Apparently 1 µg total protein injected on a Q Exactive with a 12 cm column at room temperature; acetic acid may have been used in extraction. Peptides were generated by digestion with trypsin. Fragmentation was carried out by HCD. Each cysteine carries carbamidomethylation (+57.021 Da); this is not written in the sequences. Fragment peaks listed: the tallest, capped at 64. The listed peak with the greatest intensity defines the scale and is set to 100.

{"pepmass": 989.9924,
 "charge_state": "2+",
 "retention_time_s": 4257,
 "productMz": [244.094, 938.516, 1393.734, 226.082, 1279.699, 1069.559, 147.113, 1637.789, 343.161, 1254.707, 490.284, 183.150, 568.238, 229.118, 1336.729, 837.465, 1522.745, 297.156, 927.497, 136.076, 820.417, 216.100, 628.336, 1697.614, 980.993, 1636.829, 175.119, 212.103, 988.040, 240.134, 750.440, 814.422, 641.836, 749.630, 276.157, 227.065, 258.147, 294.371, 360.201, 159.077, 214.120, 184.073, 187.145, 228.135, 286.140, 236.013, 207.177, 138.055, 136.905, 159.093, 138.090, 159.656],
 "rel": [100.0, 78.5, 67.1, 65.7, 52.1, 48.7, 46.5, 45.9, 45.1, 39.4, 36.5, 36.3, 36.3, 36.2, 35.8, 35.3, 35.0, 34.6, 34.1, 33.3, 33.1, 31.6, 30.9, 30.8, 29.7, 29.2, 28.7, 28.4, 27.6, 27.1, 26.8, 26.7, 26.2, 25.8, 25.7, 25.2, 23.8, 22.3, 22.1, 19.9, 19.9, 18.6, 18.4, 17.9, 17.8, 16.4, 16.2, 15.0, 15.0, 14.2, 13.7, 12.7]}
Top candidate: ENVNEGGPLMTSFLTLEK
Assignment confidence: 99%
Alternative assignments: none in contention
Chemical formula: C86H139N21O30S | Calculated monoisotopic mass: 1977.9717 Da | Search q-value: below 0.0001 | Observed mass: 1977.970 Da
Fragment ions: [(147.11, "y1"), (276.16, "y2"), (490.28, "y4"), (750.44, "y6"), (837.47, "y7"), (938.52, "y8"), (1069.56, "y9"), (1279.70, "y11"), (1336.73, "y12"), (1393.73, "y13"), (1636.83, "y15"), (244.09, "b2"), (343.16, "b3"), (258.15, "y2-H2O"), (226.08, "b2-H2O"), (227.07, "b2-NH3"), (568.24, "b5-H2O"), (216.10, "a2"), (980.99, "parent-H2O 2+"), (212.10, "internal-GGP"), (214.12, "internal-NV")]